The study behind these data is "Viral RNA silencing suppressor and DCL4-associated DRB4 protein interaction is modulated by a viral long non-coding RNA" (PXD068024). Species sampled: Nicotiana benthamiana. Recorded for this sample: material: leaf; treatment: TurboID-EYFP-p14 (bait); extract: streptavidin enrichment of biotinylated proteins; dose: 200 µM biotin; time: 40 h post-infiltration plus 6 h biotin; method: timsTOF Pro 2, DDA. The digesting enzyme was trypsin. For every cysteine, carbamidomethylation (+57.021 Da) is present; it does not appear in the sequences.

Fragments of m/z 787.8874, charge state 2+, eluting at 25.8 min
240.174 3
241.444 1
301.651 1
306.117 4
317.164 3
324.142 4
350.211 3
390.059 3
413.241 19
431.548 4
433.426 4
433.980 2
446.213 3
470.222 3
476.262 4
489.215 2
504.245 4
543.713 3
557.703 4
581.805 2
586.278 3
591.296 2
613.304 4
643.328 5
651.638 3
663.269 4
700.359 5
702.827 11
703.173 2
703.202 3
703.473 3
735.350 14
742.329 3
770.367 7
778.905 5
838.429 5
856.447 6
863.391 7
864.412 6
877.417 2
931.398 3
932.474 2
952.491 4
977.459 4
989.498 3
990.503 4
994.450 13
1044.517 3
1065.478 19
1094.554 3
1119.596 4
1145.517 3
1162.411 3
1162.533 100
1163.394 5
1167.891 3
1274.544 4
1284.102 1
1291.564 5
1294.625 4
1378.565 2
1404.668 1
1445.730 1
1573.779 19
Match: AVLEPAMQGSDMIGR
Confidence: 0.99
Also possible: none
Calculated mass: 1573.7592 Da
Explained intensity: 53%
Stretches of unproven order: A1-V2, G9-S10, M12-R15
Peaks accounted for:
240.174 3 ?
241.444 1 ?
301.651 1 ?
306.117 4 ?
317.164 3 ?
324.142 4 ?
350.211 3 ?
390.059 3 ?
413.241 19 b4
431.548 4 ?
433.426 4 ?
433.980 2 ?
446.213 3 ?
470.222 3 ?
476.262 4 y4
489.215 2 y9-NH3++
504.245 4 ?
543.713 3 ?
557.703 4 ?
581.805 2 ?
586.278 3 ?
591.296 2 y5
613.304 4 ?
643.328 5 ?
651.638 3 ?
663.269 4 ?
700.359 5 ?
702.827 11 y13++
703.173 2 ?
703.202 3 ?
703.473 3 ?
735.350 14 y7
742.329 3 ?
770.367 7 ?
778.905 5 ?
838.429 5 ?
856.447 6 ?
863.391 7 y8
864.412 6 ?
877.417 2 ?
931.398 3 ?
932.474 2 ?
952.491 4 ?
977.459 4 ?
989.498 3 ?
990.503 4 ?
994.450 13 y9
1044.517 3 ?
1065.478 19 y10
1094.554 3 ?
1119.596 4 ?
1145.517 3 y11-NH3
1162.411 3 ?
1162.533 100 y11
1163.394 5 ?
1167.891 3 ?
1274.544 4 y12-NH3
1284.102 1 ?
1291.564 5 y12
1294.625 4 ?
1378.565 2 ?
1404.668 1 y13
1445.730 1 ?
1573.779 19 ?